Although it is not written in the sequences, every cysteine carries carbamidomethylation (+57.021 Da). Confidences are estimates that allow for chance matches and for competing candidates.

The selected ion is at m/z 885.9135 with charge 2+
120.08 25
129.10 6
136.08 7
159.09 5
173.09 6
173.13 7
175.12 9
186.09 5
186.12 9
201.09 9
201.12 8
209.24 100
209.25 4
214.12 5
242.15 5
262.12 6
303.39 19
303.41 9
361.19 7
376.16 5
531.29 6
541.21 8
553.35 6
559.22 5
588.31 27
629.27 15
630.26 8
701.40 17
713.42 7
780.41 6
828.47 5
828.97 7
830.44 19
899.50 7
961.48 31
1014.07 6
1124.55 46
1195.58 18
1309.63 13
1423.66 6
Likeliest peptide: EAFNNAYMELGGLGER
How sure: 99%
Modified residues: none
Formula: C76H115N21O26S
Theoretical neutral mass: 1769.8043 Da
Precursor error: +4.6 ppm
Explained intensity: 56%
Precursor neutral mass: 1769.812 Da
Peak assignments:
- 175.12: y1
- 361.19: y3
- 531.29: y5
- 588.31: y6
- 701.40: y7
- 830.44: y8
- 961.48: y9
- 1124.55: y10
- 1195.58: y11
- 1309.63: y12
- 1423.66: y13
- 201.09: b2
- 559.22: b5-NH3
- 629.27: b6-H2O
- 630.26: b6-NH3
- 173.09: a2
- 186.09: internal NA
- 262.12: internal FN
- 376.16: internal FNN
- 120.08: immonium F
- 136.08: immonium Y

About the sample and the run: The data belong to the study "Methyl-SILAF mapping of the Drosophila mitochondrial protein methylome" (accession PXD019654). Source organism: Drosophila melanogaster. The enzyme used for digestion was trypsin. Fragmentation was carried out by HCD.